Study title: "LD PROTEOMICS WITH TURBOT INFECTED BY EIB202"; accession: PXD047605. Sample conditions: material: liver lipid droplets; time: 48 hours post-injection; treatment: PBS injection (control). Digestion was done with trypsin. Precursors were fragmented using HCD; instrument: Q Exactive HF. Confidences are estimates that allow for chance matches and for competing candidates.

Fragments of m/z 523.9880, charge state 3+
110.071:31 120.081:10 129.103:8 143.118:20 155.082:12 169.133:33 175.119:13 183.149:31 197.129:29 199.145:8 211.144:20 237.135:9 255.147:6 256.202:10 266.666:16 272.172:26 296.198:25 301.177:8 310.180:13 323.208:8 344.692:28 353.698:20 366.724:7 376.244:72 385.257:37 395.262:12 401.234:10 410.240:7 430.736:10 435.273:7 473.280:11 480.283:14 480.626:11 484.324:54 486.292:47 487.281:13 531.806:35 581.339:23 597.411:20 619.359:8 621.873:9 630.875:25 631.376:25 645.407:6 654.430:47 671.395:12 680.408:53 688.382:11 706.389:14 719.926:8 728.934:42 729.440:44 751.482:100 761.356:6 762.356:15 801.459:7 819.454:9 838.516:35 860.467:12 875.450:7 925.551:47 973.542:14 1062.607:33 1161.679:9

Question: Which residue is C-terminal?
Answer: R (arginine).

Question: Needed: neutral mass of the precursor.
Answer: From (m/z − 1.00728) × 3 we get 1568.942 Da.

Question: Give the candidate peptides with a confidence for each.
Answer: LPVVVHSSPGLVLPR (confidence 99%)

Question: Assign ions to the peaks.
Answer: y7 at 751.482, y7^2+ at 376.244, y4 at 484.324, y13^2+ at 680.408, y9 at 925.551, y6 at 654.430, y14^3+ at 486.292, y14^2+ isotope at 729.440, y14^2+ at 728.934, y3 at 385.257, y10^2+ at 531.806, y8 at 838.516, internal PV-CO at 169.133, y10 at 1062.607, imm(H) at 110.071, a2 at 183.149, internal PV at 197.129, y2 at 272.172, y12^2+ isotope at 631.376, internal PVV at 296.198, y12^2+ at 630.875, y11^2+ at 581.339, b2 at 211.144, y5 at 597.411, b10 at 973.542, y1 at 175.119, b10^2+ at 487.281, internal PVVV at 395.262, internal PG at 155.082, b8-H2O^2+ at 401.234, internal VH at 237.135, y11 at 1161.679, y12-H2O^2+ at 621.873, b6^2+ at 323.208, internal PVVVHS at 619.359, y14-H2O^2+ at 719.926, internal VV at 199.145, internal VVVH at 435.273, b8-H2O at 801.459, b8^2+ at 410.240, b7^2+ at 366.724, y2-NH3 at 255.147, b6 at 645.407